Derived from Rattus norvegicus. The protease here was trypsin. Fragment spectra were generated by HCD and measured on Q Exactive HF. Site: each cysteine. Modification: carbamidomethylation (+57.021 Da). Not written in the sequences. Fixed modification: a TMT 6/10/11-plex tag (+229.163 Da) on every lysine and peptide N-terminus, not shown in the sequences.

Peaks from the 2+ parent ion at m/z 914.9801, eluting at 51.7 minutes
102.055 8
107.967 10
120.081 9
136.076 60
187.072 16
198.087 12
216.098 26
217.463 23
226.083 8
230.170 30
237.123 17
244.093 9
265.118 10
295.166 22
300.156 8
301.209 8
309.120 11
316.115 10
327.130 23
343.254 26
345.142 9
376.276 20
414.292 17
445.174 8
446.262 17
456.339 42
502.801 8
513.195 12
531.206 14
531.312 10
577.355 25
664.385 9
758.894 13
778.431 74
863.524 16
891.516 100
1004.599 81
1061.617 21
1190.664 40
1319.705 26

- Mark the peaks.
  {"295.166": "y2 +YL", "301.209": "b1 +A", "414.292": "b2 +L", "577.355": "b3 +Y", "664.385": "b4 +S", "778.431": "b5 +N", "891.516": "b6 +I", "1004.599": "b7 +L", "1061.617": "b8 +G", "1190.664": "b9 +E", "1319.705": "b10 +E", "863.524": "a6", "187.072": "int(GE)", "198.087": "int(NT-H2O)", "216.098": "int(NT)", "226.083": "int(EN-H2O)", "237.123": "int(TY-CO)", "244.093": "int(EN)", "265.118": "int(TY)", "300.156": "int(LGE)", "316.115": "int(GEE)", "327.130": "int(ENT-H2O)", "345.142": "int(ENT)", "102.055": "imm. E", "136.076": "imm. Y", "230.170": "whole tag"}

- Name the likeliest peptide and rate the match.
    ALYSNILGEENTYL: firm

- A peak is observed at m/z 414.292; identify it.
  m/z 414.292, ion b2, the first 2 residues (AL), charge 1+.

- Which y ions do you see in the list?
  y2.

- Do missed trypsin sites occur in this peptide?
  The peptide contains none.